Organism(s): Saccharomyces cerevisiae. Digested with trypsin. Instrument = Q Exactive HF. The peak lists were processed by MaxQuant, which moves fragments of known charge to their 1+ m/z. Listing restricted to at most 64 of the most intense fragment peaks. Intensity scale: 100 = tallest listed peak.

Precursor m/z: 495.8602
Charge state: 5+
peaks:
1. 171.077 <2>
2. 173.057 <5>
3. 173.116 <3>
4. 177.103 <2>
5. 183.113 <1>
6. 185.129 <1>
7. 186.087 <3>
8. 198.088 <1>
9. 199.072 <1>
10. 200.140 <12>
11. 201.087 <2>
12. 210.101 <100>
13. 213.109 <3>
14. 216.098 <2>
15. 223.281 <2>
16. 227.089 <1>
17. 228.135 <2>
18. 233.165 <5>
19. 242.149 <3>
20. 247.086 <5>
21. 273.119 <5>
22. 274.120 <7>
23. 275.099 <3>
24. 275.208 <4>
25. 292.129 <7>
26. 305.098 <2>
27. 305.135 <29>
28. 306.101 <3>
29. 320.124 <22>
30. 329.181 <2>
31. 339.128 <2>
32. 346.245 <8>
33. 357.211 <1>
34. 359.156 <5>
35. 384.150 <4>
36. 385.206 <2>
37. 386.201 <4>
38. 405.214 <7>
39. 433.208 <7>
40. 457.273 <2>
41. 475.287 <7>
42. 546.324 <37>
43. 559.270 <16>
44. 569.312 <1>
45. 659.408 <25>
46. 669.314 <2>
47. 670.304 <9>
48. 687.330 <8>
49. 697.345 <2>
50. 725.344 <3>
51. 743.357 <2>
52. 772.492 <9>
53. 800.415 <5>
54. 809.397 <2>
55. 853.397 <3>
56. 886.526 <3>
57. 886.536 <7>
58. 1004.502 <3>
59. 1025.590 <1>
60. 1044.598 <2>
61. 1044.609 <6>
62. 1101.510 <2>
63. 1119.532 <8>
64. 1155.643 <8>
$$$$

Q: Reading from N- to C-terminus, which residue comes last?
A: Lysine (K)

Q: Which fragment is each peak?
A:
y2 +KK	275.208
y3 +A	346.245
y4 +E	475.287
y5 +A	546.324
y6 +L	659.408
y7 +L	772.492
y8 +N	886.536
y10 +SA	1044.609
b2 +N(deam)G	173.057
b3 +F	320.124
b4 +I	433.208
b9	1004.502
b10 +D	1119.532
y4-H2O	457.273
y11-NH3	1155.643
a3	292.129
a4	405.214
internal SAN	273.119
internal IQS	329.181
internal LKD	357.211
internal KDD	359.156
internal LAEA	385.206
internal SANL	386.201

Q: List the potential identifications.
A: N(deam)GFIQSLKDDPSQSANLLAEAKK
Estimated probability: 0.98
Alternatives: none

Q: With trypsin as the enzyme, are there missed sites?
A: Number missed: 2, directly after K8 and K22.

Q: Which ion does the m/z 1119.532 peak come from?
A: At m/z 1119.532 the ion is b10, which denotes the first 10 residues (NGFIQSLKDD), charge 1+.

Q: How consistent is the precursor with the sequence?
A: Error -0.3 ppm vs. calculated m/z 495.8603.

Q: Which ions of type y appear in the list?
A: y2, y3, y4, y5, y6, y7, y8 and y10.